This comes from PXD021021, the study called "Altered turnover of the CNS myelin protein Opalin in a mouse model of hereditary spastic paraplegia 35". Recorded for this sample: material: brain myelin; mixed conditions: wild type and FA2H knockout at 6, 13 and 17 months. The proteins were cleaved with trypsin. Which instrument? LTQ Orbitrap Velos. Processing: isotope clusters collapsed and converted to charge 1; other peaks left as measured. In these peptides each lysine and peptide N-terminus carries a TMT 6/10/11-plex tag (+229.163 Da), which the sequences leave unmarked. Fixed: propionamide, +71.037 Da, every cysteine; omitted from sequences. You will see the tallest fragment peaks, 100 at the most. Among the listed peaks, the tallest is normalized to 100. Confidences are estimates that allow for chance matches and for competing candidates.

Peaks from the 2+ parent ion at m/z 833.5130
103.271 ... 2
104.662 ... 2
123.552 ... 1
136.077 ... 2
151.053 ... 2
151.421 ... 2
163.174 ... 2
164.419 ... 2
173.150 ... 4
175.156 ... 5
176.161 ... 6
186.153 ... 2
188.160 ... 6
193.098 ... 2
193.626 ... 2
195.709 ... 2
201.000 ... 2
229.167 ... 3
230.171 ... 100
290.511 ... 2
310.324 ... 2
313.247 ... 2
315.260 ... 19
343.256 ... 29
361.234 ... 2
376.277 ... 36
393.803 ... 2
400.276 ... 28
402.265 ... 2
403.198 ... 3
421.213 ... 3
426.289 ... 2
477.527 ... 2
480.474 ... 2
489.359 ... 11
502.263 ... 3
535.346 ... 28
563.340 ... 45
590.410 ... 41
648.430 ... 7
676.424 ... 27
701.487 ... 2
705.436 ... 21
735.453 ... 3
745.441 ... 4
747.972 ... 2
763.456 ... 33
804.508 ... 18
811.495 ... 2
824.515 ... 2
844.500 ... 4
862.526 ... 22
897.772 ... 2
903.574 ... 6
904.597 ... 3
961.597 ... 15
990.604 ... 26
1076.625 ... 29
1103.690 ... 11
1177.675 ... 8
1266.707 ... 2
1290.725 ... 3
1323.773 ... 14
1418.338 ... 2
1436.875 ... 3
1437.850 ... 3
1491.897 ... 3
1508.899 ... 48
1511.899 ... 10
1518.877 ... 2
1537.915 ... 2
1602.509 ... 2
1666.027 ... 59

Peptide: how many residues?
Residue count: 11.

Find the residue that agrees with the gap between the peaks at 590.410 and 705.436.
Here the gap is 115.026, a match for aspartate (D) with its residue mass of 115.027.

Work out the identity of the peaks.
376.277 -> y(1) +K; 489.359 -> y(2) +L; 590.410 -> y(3) +T; 705.436 -> y(4) +D; 804.508 -> y(5) +V; 903.574 -> y(6) +V; 990.604 -> y(7) +S; 1103.690 -> y(8) +I; 1323.773 -> y(10) +GY; 343.256 -> b(1) +L; 400.276 -> b(2) +G; 563.340 -> b(3) +Y; 676.424 -> b(4) +I; 763.456 -> b(5) +S; 862.526 -> b(6) +V; 961.597 -> b(7) +V; 1076.625 -> b(8) +D; 1177.675 -> b(9) +T; 745.441 -> b(5)-H2O; 315.260 -> a(1); 535.346 -> a(3); 648.430 -> a(4); 824.515 -> prec-H2O^2+; 1666.027 -> prec; 421.213 -> internal GYIS; 136.077 -> imm. Y; 230.171 -> tag ion

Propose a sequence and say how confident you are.
LGYISVVDTLK (prob. 99%)

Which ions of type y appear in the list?
y1, y2, y3, y4, y5, y6, y7, y8 and y10.

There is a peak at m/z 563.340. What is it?
At m/z 563.340: b(3), corresponding to the first 3 residues (LGY), charge 1+.

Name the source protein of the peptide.
Ankyrin-2 (Ank2, Q8C8R3), residues 804 to 814 (not unique: other genes encoding it, 2).

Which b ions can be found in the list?
b1, b2, b3, b4, b5, b6, b7, b8 and b9.